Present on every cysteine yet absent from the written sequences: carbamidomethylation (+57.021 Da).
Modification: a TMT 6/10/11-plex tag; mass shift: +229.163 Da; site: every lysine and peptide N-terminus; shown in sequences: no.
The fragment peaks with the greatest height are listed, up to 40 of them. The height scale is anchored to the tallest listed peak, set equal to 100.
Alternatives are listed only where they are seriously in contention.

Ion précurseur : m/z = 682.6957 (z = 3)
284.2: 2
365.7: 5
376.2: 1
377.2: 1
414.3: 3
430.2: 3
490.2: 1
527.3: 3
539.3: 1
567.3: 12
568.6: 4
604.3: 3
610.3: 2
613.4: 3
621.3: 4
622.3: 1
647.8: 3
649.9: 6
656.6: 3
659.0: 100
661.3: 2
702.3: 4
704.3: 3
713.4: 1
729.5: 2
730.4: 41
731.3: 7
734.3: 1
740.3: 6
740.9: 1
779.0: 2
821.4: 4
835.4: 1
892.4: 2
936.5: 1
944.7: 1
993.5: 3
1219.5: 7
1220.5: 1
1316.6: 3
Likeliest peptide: SIHYPPETASIMLMAR 0.99
Mass error: +0.6 ppm; Intensity explained: 88%; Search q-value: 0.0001; Precursor neutral mass: 2045.065 Da; Residues whose order the peaks leave open: S1-I2, P6-E7, M14-R16
Peaks accounted for:
* 377.2 = y3+
* 490.2 = y4+
* 621.3 = y5+
* 734.3 = y6+
* 821.4 = y7+
* 892.4 = y8+
* 993.5 = y9+
* 1219.5 = y11+
* 1316.6 = y12+
* 659.0 = y12++
* 740.3 = y13++
* 430.2 = b2+
* 567.3 = b3+
* 730.4 = b4+
* 365.7 = b4++
* 414.3 = b5++
* 527.3 = b7++
* 613.4 = b9++
* 779.0 = b12++
* 649.9 = y12-H2O++
* 647.8 = b10-H2O++
* 704.3 = b11-H2O++
* 702.3 = a4+
* 622.3 = y5+ M+1
* 1220.5 = y11+ M+1

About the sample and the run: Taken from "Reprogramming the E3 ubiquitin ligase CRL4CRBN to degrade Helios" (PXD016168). This one is from Homo sapiens. Sample conditions: run type: fraction series; strain: Jurkat; material: cells; health: T-cell acute lymphoblastic leukemia cell line; time: 4 hours; tmt channels: vehicle (DMSO) x3, ALV1 1 µM, ALV2 1 µM; fraction: 6. The digest was prepared with trypsin. Mass spectrometer: Orbitrap Fusion Lumos. Fragmentation method: CID. Fragments were measured at unit resolution, so match them within 0.5 m/z.